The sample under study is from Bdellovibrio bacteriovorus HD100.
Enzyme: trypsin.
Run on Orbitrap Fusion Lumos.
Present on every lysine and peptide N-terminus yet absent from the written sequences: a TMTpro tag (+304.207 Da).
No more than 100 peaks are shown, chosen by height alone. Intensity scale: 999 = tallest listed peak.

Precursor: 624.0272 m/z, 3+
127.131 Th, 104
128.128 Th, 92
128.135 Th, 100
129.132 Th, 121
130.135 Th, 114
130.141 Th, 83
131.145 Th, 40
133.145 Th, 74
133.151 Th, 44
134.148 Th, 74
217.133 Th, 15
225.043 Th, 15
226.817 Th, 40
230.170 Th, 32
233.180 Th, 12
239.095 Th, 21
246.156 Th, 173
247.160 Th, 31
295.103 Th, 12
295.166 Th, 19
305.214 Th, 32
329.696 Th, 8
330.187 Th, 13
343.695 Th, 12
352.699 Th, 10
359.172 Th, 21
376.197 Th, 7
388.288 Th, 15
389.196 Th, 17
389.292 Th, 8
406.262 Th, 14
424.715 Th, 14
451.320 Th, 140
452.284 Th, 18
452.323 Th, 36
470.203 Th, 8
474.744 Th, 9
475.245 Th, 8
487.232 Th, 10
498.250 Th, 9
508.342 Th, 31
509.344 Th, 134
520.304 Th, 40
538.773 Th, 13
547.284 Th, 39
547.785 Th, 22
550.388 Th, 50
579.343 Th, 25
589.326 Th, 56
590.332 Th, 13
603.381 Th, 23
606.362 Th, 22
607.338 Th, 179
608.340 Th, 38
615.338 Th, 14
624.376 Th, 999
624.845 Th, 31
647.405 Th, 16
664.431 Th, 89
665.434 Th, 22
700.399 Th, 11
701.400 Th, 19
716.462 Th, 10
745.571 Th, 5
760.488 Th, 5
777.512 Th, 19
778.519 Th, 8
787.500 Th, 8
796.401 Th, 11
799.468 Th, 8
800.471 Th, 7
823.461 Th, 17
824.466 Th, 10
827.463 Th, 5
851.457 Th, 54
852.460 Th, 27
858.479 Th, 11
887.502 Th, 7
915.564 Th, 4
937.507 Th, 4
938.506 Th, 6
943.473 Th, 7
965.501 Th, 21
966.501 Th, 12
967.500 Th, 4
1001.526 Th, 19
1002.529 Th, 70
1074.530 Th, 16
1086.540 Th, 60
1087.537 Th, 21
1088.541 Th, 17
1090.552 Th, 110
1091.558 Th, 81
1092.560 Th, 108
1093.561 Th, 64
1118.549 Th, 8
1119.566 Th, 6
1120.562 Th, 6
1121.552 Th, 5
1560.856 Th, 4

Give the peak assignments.
451.320 = y1; 550.388 = y2; 664.431 = y3; 777.512 = y4; 406.262 = b1; 520.304 = b2; 607.338 = b3; 851.457 = b5; 965.501 = b6; 647.405 = y3-NH3; 760.488 = y4-NH3; 589.326 = b3-H2O; 579.343 = a3; 823.461 = a5; 937.507 = a6; 359.172 = internal PFN; 487.232 = internal PFNQ; 305.214 = intact tag; 127.131 = tag reporter; 128.128 = tag reporter; 128.135 = tag reporter; 129.132 = tag reporter; 130.135 = tag reporter; 130.141 = tag reporter; 131.145 = tag reporter; 133.145 = tag reporter; 133.151 = tag reporter; 134.148 = tag reporter; 452.323 = y1 13C; 590.332 = b3-H2O 13C; 608.340 = b3 13C; 665.434 = y3 13C; 778.519 = y4 13C; 824.466 = a5 13C; 852.460 = b5 13C; 966.501 = b6 13C; 967.500 = b6 13C2

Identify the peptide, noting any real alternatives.
- TNSPFNQLNVK | secure
Likely co-fragmented peptide: FFTVSDAR [z=2] - 246.156 = y2; 547.284 = y5; 700.399 = b3; 799.468 = b4; 1001.526 = b6